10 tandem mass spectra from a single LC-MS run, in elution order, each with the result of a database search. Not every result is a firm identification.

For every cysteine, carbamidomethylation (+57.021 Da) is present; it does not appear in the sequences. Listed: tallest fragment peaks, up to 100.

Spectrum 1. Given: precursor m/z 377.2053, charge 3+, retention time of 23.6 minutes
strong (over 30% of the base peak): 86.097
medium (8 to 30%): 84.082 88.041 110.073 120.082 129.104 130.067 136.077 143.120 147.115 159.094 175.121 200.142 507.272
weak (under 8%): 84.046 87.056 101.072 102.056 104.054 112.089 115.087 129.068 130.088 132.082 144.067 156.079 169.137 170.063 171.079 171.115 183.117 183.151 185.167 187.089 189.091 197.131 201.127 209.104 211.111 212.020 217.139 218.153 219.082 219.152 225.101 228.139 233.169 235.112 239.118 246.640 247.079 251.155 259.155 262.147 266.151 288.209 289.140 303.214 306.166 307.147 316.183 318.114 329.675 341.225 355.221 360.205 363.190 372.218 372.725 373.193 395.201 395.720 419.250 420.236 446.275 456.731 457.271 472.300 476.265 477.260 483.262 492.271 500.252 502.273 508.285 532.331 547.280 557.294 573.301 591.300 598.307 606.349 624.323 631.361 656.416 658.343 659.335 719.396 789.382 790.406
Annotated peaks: 147.12 [y1+ +K], 307.15 [y2+ +C], 420.24 [y3+ +I], 557.29 [y4+ +H], 658.34 [y5+ +T], 329.68 [y5++], 789.38 [y6+ +M], 395.20 [y6++], 228.14 [b2+ +IN], 341.23 [b3+ +L], 129.10 [y1-H2O+], 130.09 [y1-NH3+], 500.25 [y8-NH3++], 211.11 [b2-NH3+], 200.14 [a2+], 84.08 [imm. K-NH3], 86.10 [imm. L/I], 87.06 [imm. N], 104.05 [imm. M], 110.07 [imm. H]
Assignment: INLMTHICK
Assignment confidence: very likely, 95%
Other possibilities: none
Modified residues: only the fixed ones
Precursor neutral mass: 1128.594 Da
Residues the ladder does not order: I1-N2

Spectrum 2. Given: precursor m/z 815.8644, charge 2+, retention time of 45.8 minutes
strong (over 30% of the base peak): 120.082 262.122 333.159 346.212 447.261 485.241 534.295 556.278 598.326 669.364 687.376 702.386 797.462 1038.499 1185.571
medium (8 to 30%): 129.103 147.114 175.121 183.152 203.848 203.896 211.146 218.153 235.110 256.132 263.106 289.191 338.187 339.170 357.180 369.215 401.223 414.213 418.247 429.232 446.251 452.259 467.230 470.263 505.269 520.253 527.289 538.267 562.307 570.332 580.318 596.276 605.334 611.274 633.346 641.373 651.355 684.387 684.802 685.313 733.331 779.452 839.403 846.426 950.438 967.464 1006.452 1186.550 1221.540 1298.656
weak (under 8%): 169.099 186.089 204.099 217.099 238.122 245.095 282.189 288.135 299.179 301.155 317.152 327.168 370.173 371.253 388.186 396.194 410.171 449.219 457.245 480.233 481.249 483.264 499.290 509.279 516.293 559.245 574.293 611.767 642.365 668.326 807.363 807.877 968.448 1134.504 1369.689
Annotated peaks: 175.12 [y1+ +R], 338.19 [y2+ +Y], 467.23 [y3+ +E], 596.28 [y4+ +E], 733.33 [y5+ +H], 846.43 [y6+ +L], 1006.45 [y7+ +C], 1134.50 [y8+ +Q], 1221.54 [y9+ +S], 611.27 [y9++], 684.80 [y10++ +F], 263.11 [b2+ +DF], 410.17 [b3+ +F], 449.22 [y3-H2O+], 559.25 [y8-NH3++], 245.10 [b2-H2O+], 235.11 [a2+], 120.08 [imm. F]
Assignment: DFFSQCLHEEYR
Assignment confidence: very likely, 90%
Other possibilities: none
Modified residues: only the fixed ones
Precursor neutral mass: 1629.714 Da
Residues the ladder does not order: D1-F2

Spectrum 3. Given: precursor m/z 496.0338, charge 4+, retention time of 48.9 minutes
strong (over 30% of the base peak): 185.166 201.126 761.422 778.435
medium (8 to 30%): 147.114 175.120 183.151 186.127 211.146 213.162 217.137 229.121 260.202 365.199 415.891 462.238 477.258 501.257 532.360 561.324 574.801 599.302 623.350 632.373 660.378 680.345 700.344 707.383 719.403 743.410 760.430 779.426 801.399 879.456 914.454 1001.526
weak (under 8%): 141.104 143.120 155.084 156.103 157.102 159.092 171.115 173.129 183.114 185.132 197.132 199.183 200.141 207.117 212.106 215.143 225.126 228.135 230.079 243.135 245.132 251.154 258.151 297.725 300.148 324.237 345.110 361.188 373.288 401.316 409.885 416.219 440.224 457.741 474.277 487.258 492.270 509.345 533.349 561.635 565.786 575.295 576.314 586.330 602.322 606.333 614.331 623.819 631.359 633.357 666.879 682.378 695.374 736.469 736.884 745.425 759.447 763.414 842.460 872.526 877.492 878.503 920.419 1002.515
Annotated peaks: 175.12 [y1+ +R], 361.19 [y3+ +GE], 462.24 [y4+ +T], 599.30 [y5+ +H], 300.15 [y5++], 700.34 [y6+ +T], 801.40 [y7+ +T], 914.45 [y8+ +L], 457.74 [y8++], 1001.53 [y9+ +S], 501.26 [y9++], 574.80 [y10++ +F], 680.35 [y13++ +GGP], 736.88 [y14++ +L], 561.64 [y16+++ +PL], 623.35 [y18+++ +GK], 171.12 [b2+ +IG], 509.35 [b5+ +KPL], 736.47 [b8+ +LGG], 760.43 [b15++], 565.79 [y10-H2O++], 141.10 [b3-H2O++], 632.37 [b13-H2O++], 143.12 [a2+], 212.11 [int(GGP)], 228.14 [int(LGG)]
Assignment: IGKPLLGGPFSLTTHTGER
Assignment confidence: near certain, 99%
Other possibilities: none
Modified residues: none
Precursor neutral mass: 1980.106 Da
Residues the ladder does not order: P4-L5, G17-E18

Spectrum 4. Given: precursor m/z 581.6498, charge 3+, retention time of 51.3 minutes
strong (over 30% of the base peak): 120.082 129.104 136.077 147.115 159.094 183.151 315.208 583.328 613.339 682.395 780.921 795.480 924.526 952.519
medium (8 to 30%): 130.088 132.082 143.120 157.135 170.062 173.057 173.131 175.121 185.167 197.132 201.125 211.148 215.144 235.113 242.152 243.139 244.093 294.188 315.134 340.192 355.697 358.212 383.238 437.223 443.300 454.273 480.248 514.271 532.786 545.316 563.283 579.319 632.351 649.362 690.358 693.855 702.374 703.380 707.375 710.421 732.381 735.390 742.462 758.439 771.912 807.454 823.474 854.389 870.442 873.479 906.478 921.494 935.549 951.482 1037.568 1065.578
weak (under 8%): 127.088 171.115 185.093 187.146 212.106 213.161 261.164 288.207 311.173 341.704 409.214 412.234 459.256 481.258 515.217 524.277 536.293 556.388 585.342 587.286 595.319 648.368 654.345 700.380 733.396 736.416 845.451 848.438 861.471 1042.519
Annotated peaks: 147.12 [y1+ +K], 294.19 [y2+ +F], 409.21 [y3+ +D], 480.25 [y4+ +A], 579.32 [y5+ +V], 707.38 [y6+ +Q], 870.44 [y7+ +Y], 171.12 [b2+ +GI], 242.15 [b5++ +KPS], 710.42 [b7+ +IN], 873.48 [b8+ +Y], 632.35 [b11++ +YQV], 129.10 [y1-H2O+], 130.09 [y1-NH3+], 690.36 [y6-NH3+], 143.12 [a2+], 120.08 [imm. F], 136.08 [imm. Y]
Assignment: GIKPSINYYQVADFK
Assignment confidence: near certain, 98%
Other possibilities: none
Modified residues: none
Precursor neutral mass: 1741.928 Da
Residues the ladder does not order: G1-I2, K3-S5, I6-N7

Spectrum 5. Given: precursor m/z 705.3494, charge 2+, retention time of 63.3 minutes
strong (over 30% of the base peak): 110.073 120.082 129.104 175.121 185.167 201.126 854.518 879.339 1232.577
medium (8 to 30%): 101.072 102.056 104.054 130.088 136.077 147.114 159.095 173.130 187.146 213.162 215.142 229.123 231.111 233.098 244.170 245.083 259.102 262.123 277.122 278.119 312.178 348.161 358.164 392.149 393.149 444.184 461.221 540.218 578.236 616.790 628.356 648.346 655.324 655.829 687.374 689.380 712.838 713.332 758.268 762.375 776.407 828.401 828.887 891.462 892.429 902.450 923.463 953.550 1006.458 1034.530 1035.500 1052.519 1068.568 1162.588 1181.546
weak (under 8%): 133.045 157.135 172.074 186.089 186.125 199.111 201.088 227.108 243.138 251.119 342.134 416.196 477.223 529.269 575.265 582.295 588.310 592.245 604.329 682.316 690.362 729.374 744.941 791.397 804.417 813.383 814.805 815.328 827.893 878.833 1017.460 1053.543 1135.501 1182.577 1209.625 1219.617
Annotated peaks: 175.12 [y1+ +R], 648.35 [y5+], 776.41 [y6+ +Q], 923.46 [y7+ +F], 1052.52 [y8+ +E], 1181.55 [y9+ +E], 229.12 [b2+ +DL], 358.16 [b3+ +E], 1035.50 [y8-NH3+], 201.13 [a2+], 101.07 [imm. Q], 102.06 [imm. E], 120.08 [imm. F], 133.05 [imm. C(cam)]
Assignment: DLEEFQTCLVR
Assignment confidence: likely, 80%
Other possibilities: none
Precursor neutral mass: 1408.684 Da

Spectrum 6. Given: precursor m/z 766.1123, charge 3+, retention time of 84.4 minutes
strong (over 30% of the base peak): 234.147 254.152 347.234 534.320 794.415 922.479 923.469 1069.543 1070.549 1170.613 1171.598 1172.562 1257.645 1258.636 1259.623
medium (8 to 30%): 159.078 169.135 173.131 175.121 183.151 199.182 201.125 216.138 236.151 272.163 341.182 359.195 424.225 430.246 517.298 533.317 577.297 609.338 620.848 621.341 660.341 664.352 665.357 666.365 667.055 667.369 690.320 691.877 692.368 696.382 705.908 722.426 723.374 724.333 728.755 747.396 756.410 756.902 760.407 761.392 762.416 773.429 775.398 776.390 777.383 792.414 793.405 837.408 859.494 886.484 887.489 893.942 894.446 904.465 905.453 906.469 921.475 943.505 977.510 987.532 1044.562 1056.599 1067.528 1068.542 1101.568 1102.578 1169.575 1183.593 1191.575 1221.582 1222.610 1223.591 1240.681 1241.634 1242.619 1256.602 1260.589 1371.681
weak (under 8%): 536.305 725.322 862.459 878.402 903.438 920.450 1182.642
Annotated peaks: 175.12 [y1+ +R], 609.34 [y5+], 722.43 [y6+ +I], 859.49 [y7+ +H], 430.25 [y7++], 987.53 [y8+ +Q], 1044.56 [y9+ +G], 1240.68 [y11+ +PV], 620.85 [y11++], 705.91 [y13++ +GL], 660.34 [b6+], 773.43 [b7+ +I], 756.41 [b7-NH3+], 183.15 [a2+]
Assignment: LPSPQHILGLPVGQHIYLSAR
Assignment confidence: very likely, 90%
Other possibilities: none
Modified residues: none
Precursor neutral mass: 2295.315 Da
Residues the ladder does not order: L1-H6, G9-L10, P11-V12, Y17-A20

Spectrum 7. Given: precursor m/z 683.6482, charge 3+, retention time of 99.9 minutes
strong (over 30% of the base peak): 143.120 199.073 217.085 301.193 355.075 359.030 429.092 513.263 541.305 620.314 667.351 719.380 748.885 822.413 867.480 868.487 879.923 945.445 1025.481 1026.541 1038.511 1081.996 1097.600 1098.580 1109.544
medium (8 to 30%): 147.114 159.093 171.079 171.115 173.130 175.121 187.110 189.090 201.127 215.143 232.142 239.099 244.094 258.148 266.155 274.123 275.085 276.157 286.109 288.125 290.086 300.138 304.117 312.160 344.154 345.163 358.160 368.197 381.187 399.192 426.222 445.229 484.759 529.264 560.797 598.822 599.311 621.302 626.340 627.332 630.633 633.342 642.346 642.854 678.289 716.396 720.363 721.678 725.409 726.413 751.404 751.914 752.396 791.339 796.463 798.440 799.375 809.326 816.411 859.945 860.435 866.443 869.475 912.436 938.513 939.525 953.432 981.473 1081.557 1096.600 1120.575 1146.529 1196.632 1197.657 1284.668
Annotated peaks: 147.11 [y1+ +K], 276.16 [y2+ +E], 620.31 [y5+ +NMV], 719.38 [y6+ +V], 866.44 [y7+ +F], 981.47 [y8+ +D], 1038.51 [y9+ +G], 1109.54 [y10+ +A], 304.12 [b3+ +SSE], 809.33 [b8+], 258.15 [y2-H2O+], 286.11 [b3-H2O+], 791.34 [b8-H2O+]
Assignment: SSEVGYDAMAGDFVNMVEK
Assignment confidence: very likely, 90%
Other possibilities: none
Modified residues: none
Precursor neutral mass: 2047.923 Da
Residues the ladder does not order: S1-E3, V4-A8, N15-V17

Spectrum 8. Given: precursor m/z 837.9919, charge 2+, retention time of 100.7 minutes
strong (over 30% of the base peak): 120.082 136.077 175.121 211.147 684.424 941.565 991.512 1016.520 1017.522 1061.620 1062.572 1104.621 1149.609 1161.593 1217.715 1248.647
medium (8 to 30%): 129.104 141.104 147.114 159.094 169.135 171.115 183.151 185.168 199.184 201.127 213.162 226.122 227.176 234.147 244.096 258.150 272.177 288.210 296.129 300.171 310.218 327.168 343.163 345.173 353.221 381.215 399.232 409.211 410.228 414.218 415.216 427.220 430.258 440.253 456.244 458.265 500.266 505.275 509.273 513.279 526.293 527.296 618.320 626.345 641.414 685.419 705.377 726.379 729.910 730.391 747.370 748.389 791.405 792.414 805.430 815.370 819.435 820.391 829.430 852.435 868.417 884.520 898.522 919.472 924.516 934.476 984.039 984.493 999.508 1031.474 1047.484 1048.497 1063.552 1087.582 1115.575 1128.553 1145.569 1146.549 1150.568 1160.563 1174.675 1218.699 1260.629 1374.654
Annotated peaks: 175.12 [y1+ +R], 684.42 [y6+], 941.57 [y9+ +GSI], 1104.62 [y10+ +Y], 1217.72 [y11+ +L], 171.12 [b2+ +GL], 258.15 [b3+ +S], 458.27 [b5+ +SL], 327.17 [b4-H2O+], 440.25 [b5-H2O+], 136.08 [imm. Y]
Assignment: GLSSLLYGSIPK(carb)AAVR
Assignment confidence: very likely, 90%
Other possibilities: none
Modified residues: carbamylation on K12
Precursor neutral mass: 1673.969 Da
Residues the ladder does not order: G1-L2, S4-L5, G8-I10, P11-V15

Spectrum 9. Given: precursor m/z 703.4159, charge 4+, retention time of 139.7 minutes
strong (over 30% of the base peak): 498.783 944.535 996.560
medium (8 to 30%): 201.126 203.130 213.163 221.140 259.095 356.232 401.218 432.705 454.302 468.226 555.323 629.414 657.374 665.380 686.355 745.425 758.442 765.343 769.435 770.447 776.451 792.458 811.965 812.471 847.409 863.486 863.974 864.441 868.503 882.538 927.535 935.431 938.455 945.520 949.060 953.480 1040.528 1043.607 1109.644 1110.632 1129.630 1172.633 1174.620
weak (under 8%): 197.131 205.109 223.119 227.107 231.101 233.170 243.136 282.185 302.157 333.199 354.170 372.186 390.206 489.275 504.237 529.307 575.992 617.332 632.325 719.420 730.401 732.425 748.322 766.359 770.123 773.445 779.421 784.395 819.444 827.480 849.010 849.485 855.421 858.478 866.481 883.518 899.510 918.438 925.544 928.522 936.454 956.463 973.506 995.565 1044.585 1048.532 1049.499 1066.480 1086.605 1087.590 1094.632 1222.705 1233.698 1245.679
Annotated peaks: 401.22 [y3+ +PER], 529.31 [y4+ +K], 657.37 [y5+ +Q], 770.45 [y6+ +I], 899.51 [y7+ +E], 996.56 [y8+ +P], 498.78 [y8++], 1109.64 [y9+ +L], 555.32 [y9++], 1222.71 [y10+ +I], 863.49 [y14++], 575.99 [y14+++], 927.54 [y15++ +K], 732.43 [y18+++ +EVI], 770.12 [y19+++ +L], 356.23 [b3+ +AIK(carb)], 745.43 [b6+ +FLE], 827.48 [b7-NH3+], 390.21 [int(FLE)], 489.28 [int(FLEV)], 504.24 [int(PFCV)], 730.40 [int(PFCVIL)]
Assignment: AIK(carb)FLEVIKPFCVILPEIQKPER
Assignment confidence: very likely, 85%
Other possibilities: none
Modified residues: carbamylation on K3
Precursor neutral mass: 2809.634 Da
Residues the ladder does not order: A1-K3, V7-I8, P10-V13, P21-R23

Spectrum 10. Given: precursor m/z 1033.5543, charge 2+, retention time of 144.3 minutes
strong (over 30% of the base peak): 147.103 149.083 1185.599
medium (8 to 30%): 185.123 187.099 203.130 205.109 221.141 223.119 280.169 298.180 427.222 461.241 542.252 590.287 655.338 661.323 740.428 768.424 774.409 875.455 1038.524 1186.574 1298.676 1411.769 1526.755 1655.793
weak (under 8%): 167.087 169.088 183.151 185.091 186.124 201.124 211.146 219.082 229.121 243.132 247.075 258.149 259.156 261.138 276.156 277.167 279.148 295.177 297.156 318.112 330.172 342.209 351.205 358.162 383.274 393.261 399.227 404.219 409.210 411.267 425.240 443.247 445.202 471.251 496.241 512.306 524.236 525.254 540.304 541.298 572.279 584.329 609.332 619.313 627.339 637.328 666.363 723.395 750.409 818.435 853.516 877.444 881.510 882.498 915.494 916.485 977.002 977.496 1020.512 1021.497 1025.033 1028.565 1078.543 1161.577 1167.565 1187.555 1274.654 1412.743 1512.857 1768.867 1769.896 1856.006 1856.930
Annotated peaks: 276.16 [y2+ +EK], 404.22 [y3+ +Q], 461.24 [y4+ +G], 590.29 [y5+ +E], 661.32 [y6+ +A], 774.41 [y7+ +I], 875.46 [y8+ +T], 1038.52 [y9+ +Y], 1185.60 [y10+ +F], 1298.68 [y11+ +L], 1411.77 [y12+ +L], 977.00 [y17++], 211.15 [b2+ +LP], 298.18 [b3+ +S], 411.27 [b4+ +L], 540.30 [b5+ +E], 655.34 [b6+ +D], 768.42 [b7+ +L], 881.51 [b8+ +L], 1028.57 [b9+ +F], 258.15 [y2-H2O+], 572.28 [y5-H2O+], 1020.51 [y9-H2O+], 1021.50 [y9-NH3+], 1167.57 [y10-H2O+], 280.17 [b3-H2O+], 393.26 [b4-H2O+], 637.33 [b6-H2O+], 750.41 [b7-H2O+], 183.15 [a2+], 627.34 [a6+], 740.43 [a7+], 853.52 [a8+], 1025.03 [p-NH3++], 201.12 [int(SL)], 229.12 [int(DL)], 330.17 [int(SLE)], 342.21 [int(DLL)], 427.22 [int(PSLE)], 445.20 [int(SLED)], 471.25 [int(LEDL)], 542.25 [int(PSLED)], 977.50 [y17++ M+1]
Assignment: LPSLEDLLFYTIAEGQEK
Assignment confidence: near certain, 99%
Other possibilities: none
Modified residues: none
Precursor neutral mass: 2065.094 Da
Residues the ladder does not order: E17-K18

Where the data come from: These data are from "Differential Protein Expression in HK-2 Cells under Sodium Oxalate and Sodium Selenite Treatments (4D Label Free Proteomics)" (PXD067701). Sample species: Homo sapiens. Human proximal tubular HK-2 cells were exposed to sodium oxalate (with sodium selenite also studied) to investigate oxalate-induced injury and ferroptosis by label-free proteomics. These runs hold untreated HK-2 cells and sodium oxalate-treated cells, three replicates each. Sample details: strain: HK-2; material: cells. The digest was prepared with trypsin. Fragment spectra were generated by HCD and measured on Q Exactive.